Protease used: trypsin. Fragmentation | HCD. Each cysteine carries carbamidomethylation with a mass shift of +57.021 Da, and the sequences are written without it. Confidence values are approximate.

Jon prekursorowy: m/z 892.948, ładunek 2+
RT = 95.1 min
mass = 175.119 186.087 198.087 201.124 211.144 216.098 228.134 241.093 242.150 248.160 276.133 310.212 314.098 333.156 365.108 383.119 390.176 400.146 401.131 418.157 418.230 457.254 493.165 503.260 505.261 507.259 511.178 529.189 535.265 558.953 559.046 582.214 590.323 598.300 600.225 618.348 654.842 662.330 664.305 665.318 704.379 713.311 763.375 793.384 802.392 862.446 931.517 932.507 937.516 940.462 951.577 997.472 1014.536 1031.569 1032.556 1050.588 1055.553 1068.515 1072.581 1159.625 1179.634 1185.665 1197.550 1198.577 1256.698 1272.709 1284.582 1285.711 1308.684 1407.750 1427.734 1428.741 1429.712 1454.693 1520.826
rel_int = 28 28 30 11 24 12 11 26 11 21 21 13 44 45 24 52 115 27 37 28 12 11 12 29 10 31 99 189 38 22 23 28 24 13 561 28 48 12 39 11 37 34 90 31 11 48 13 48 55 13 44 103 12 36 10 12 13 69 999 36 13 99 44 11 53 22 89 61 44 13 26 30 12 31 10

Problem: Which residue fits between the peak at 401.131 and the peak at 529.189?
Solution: Spacing 128.058 -> glutamine (Q), residue mass 128.059.

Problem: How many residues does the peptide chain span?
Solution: 16 residues.

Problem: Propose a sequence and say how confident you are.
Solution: (pyro)-QDSSQAIPLVVESCIR
Conf.: 99%

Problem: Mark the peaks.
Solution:
ion	m/z
y1+	175.119
y4+	535.265
y5+	664.305
y6+	763.375
y7+	862.446
y9+	1072.581
y10+	1185.665
y11+	1256.698
b3+	314.098
b4+	401.131
b5+	529.189
b6+	600.225
b7+	713.311
y9-NH3+	1055.553
b4-H2O+	383.119
b5-H2O+	511.178
b6-H2O+	582.214
internal-SQ-H2O	198.087
internal-IP	211.144
internal-SQ	216.098
internal-PLV	310.212
internal-DSSQ	418.157

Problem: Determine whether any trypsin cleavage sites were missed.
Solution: None.